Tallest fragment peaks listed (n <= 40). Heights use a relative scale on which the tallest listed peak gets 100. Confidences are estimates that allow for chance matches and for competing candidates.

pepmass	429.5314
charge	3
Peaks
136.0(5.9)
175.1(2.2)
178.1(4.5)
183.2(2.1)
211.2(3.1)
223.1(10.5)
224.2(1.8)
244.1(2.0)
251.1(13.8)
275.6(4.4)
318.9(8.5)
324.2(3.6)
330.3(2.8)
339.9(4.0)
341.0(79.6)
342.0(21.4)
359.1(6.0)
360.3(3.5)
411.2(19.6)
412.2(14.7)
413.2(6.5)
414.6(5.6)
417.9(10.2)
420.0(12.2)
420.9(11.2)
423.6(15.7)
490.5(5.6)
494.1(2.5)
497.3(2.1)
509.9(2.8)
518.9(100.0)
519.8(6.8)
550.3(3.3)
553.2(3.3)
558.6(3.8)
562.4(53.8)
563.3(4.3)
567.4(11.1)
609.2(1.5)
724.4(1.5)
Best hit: YSGWDKPYDR
Chance of being right: 99%
Mods: none | Chemical formula: C59H79N15O18 | Precursor mass error: -0.3 ppm | Intensity explained: 46% | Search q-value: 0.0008 | Precursor neutral mass: 1285.572 Da | Order not shown by the fragments: G3-W4, Y8-D9
Peaks accounted for: 175.1 (y1); 550.3 (y4); 275.6 (y4^2+); 339.9 (y5^2+); 518.9 (y8^2+); 562.4 (y9^2+); 251.1 (b2); 494.1 (b4); 609.2 (b5); 417.9 (b7^2+); 223.1 (a2); 423.6 (prec-18^3+)

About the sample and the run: Organism of origin: Arabidopsis thaliana. Protease for the digest: trypsin. Acquisition was done on LTQ Orbitrap Velos. Fragment masses are of low resolution, good to about 0.5 m/z.